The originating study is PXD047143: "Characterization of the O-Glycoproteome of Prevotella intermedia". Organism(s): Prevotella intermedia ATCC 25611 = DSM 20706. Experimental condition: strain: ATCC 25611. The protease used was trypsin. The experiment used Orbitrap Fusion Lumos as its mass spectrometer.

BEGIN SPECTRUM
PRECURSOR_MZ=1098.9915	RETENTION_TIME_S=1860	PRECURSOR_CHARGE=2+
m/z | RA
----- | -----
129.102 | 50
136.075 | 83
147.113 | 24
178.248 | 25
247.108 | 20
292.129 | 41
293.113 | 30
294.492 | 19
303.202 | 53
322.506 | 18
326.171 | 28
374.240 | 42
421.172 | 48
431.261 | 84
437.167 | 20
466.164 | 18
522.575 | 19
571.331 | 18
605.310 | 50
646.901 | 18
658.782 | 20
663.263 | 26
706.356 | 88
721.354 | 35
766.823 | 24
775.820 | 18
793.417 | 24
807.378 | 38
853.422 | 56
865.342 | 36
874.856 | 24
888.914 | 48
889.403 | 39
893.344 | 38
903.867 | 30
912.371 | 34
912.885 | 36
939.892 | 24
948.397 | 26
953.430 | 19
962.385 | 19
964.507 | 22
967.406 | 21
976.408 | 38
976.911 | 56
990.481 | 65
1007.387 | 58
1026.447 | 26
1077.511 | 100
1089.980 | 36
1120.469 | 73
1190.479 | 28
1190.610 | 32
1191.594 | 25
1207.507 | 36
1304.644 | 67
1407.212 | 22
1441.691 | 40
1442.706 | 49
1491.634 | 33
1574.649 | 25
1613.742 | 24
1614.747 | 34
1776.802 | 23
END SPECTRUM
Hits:
#1 AGYEYGDHNLSHFSM(cam)GAGVK	0.75
Annotation:
- 1077.51: y10
- 706.36: y7
- 431.26: y5
- 136.08: Y immonium
- 1120.47: b10
- 1304.64: y12
- 990.48: y9
- 1007.39: b9
- 853.42: y8
- 976.91: b18²⁺ 13C
- 303.20: y3
- 129.10: y1-H2O
- 1442.71: y13 13C
- 421.17: b4
- 888.91: y16²⁺
- 374.24: y4
- 292.13: b3
- 1441.69: y13
- 807.38: y15²⁺
- 893.34: b8
- 976.41: b18²⁺
- 1089.98: precursor-H2O²⁺
- 865.34: a8
- 1207.51: b11
- 721.35: y13²⁺
- 912.37: b16²⁺
- 1614.75: y15 13C
- 1491.63: b13
- 1190.61: y11
- 293.11: internal YE
- 903.87: b16-NH3²⁺
- 1190.48: b11-NH3
- 1026.45: y18-NH3²⁺
- 874.86: b15-H2O²⁺
- 1613.74: y15
- 147.11: y1
- 1776.80: y16
- 967.41: b18-H2O²⁺
- 953.43: y17²⁺